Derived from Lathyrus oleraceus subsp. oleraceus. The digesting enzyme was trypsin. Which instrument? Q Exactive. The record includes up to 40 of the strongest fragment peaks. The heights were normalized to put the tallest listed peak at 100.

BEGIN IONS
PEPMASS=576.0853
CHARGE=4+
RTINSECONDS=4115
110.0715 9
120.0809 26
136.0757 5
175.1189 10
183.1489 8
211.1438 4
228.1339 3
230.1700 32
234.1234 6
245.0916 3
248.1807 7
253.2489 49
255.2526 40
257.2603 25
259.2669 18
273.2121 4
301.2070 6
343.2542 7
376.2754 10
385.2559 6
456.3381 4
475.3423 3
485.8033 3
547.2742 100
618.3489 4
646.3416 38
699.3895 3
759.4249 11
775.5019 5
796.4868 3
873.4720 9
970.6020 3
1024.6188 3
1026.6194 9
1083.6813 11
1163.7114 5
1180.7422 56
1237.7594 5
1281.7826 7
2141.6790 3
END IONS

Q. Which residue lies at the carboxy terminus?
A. R = arginine.

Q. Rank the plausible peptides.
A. [+229.1629]-AMDVLNFTPLNNK[+229.1629]PIR
Certainty: 0.99

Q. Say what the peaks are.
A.
120.0809  imm. F
175.1189  y1
183.1489  internal PL-CO
211.1438  internal PL
228.1339  internal LN
230.1700  cleaved tag
273.2121  a1
301.2070  b1
385.2559  y3
485.8033  y6 2+
547.2742  b3
618.3489  a4
646.3416  b4
759.4249  b5
796.4868  internal PLNNK[+229.1629]
873.4720  b6
970.6020  y6
1083.6813  y7
1163.7114  y8-NH3
1180.7422  y8
1281.7826  y9